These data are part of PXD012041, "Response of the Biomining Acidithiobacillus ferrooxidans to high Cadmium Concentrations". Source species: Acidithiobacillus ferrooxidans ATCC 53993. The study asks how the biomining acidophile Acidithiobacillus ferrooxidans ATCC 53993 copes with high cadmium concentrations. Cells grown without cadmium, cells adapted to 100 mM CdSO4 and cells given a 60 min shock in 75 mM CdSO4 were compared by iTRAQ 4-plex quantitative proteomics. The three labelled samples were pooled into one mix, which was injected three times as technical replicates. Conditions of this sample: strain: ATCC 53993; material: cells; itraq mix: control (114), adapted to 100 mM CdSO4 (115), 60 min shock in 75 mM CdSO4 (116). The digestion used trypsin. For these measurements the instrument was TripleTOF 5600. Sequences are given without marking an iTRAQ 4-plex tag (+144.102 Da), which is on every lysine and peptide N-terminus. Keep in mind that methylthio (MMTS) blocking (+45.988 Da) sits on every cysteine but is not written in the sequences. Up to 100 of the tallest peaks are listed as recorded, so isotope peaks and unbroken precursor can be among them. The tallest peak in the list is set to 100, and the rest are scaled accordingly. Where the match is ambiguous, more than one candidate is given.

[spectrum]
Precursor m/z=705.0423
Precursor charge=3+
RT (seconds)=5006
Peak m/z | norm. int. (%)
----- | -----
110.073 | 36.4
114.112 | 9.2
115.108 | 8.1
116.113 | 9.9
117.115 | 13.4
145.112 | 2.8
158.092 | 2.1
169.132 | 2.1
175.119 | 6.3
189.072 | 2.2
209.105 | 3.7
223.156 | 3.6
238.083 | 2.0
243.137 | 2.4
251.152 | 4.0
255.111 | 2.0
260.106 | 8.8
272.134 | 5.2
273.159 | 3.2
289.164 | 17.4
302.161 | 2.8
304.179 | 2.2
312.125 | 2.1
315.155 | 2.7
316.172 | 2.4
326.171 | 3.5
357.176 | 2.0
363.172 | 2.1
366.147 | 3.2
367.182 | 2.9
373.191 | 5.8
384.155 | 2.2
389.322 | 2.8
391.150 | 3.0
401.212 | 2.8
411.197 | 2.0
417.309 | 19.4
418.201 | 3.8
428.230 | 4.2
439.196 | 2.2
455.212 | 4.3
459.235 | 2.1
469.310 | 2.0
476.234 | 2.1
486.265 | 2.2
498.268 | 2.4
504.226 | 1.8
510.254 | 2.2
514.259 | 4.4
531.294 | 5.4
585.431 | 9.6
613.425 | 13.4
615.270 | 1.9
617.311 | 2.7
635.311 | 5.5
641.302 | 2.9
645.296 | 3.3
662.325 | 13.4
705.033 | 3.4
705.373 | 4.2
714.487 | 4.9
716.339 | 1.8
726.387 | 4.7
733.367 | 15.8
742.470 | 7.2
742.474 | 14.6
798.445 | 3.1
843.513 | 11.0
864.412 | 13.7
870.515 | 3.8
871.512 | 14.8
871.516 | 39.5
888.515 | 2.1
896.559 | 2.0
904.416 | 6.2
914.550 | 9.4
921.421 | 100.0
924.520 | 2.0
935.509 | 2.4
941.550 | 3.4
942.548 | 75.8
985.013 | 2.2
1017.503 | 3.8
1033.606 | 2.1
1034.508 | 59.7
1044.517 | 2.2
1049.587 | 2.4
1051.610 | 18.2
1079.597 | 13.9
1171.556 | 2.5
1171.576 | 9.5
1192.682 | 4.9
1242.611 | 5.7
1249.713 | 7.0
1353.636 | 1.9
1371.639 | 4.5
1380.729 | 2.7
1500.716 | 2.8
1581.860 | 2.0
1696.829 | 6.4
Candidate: KPVEEAHLGMAMLENR
P(correct): 0.99
Formula: C85[13C]6H153N25[15N]2O26S2; Calculated mass: 2112.1064 Da; Mass error: -0.6 ppm; Explained intensity: 78%; Stretches of unproven order: P2-V3
Explained peaks: 921.421 -> y8+; 942.548 -> b6+; 1034.508 -> y9+; 110.073 -> imm. H; 417.309 -> b1+; 1051.610 -> a7+; 289.164 -> y2+; 733.367 -> y6+; 871.512 -> b5+; 1079.597 -> b7+; 864.412 -> y7+; 613.425 -> b3+; 117.115 -> reporter; 662.325 -> y5+; 843.513 -> a5+; 116.113 -> reporter; 585.431 -> a3+; 1171.576 -> y10+; 914.550 -> a6+; 114.112 -> reporter; 260.106 -> internal GMA; 115.108 -> reporter; 742.470 -> b4+; 1249.713 -> b9+; 1696.829 -> y15+; 175.119 -> y1+; 904.416 -> y8-NH3+; 373.191 -> internal LGMA; 1242.611 -> y11+; 531.294 -> y4+; 272.134 -> y2-NH3+; 1192.682 -> b8+; 726.387 -> b11++; 1371.639 -> y12+; 514.259 -> y4-NH3+; 455.212 -> internal PVEE; 251.152 -> internal HL; 418.201 -> y3+; 1017.503 -> y9-NH3+; 209.105 -> internal AH; 223.156 -> internal HL-CO; 326.171 -> internal PVE; 645.296 -> y5-NH3+; 367.182 -> y6++; 1500.716 -> y13+; 1380.729 -> b10+; 158.092 -> y1-NH3+; 357.176 -> internal LEN; 1353.636 -> y12-H2O+; 716.339 -> y6-NH3+